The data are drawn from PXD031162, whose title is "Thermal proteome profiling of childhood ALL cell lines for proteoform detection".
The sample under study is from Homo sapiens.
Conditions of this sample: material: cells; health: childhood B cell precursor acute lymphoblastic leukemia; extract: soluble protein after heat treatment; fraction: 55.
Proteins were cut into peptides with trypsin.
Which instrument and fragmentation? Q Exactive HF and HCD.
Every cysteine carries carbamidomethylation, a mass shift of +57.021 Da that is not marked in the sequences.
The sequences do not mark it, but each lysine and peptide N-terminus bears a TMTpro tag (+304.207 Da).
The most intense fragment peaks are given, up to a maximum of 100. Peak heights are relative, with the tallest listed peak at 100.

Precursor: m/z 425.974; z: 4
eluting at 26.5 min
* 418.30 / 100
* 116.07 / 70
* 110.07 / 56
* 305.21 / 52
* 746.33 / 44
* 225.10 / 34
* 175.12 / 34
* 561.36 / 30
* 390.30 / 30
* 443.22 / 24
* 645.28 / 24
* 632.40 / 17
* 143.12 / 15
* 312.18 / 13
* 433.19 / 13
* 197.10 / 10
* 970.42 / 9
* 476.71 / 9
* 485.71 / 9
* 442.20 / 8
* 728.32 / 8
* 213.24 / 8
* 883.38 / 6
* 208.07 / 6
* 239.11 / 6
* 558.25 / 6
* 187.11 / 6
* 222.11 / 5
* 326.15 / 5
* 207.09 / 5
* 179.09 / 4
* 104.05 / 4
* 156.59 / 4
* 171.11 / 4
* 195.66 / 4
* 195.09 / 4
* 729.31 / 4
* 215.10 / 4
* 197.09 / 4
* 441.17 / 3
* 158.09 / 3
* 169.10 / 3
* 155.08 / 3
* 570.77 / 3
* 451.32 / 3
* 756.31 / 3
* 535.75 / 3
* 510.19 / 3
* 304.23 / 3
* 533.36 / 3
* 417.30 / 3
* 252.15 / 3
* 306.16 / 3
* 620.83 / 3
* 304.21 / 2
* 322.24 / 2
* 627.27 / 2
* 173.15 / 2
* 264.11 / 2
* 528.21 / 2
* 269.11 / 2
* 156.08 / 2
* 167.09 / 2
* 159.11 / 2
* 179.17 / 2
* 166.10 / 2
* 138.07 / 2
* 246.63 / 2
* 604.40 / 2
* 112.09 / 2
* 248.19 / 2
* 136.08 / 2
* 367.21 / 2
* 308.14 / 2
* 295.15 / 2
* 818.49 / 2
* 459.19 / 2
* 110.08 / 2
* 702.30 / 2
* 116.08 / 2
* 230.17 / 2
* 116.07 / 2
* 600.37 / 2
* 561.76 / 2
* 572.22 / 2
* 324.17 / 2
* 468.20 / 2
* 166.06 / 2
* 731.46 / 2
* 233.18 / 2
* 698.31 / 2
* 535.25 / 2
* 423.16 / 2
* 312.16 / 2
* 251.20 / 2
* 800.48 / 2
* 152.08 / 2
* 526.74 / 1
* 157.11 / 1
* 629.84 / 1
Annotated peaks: 175.12 y1 +R, 312.18 y2 +H, 156.59 y2(2+), 443.22 y3 +M, 222.11 y3(2+), 558.25 y4 +D, 645.28 y5 +S, 746.33 y6 +T, 883.38 y7 +H, 442.20 y7(2+), 970.42 y8 +S, 485.71 y8(2+), 535.25 y9(2+) +V, 570.77 y10(2+) +A, 418.30 b1 +L, 561.36 b2 +E(me), 632.40 b3 +A, 731.46 b4 +V, 818.49 b5 +S, 629.84 b9(2+), 157.11 y1-H2O, 158.09 y1-NH3, 295.15 y2-NH3, 627.27 y5-H2O, 728.32 y6-H2O, 433.19 y7-H2O(2+), 476.71 y8-H2O(2+), 561.76 y10-H2O(2+), 800.48 b5-H2O, 620.83 b9-H2O(2+), 390.30 a1, 533.36 a2, 604.40 a3, 143.12 int AV-CO, 159.11 int VS-CO, 169.10 int VS-H2O, 171.11 int AV, 187.11 int VS, 197.09 int E(me)A-H2O, 197.10 int SH-CO, 207.09 int SH-H2O, 215.10 int E(me)A, 225.10 int SH, 239.11 int HT, 269.11 int MH, 306.16 int VSH-H2O, 308.14 int SHT-H2O, 324.17 int VSH, 326.15 int SHT, 441.17 int HTSD, 104.05 Imm-M, 110.07 Imm-H, 112.09 Imm-R-NH3, 305.21 cleaved tag
Best hit: LE(me)AVSHTSDMHR (probable, 90%)
Modified residues: methylation on E2
Calculated mass: 1699.8636 Da
Intensity explained: 78%
Cleavages seen: 11 of 11
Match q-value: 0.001
Precursor neutral mass: 1699.867 Da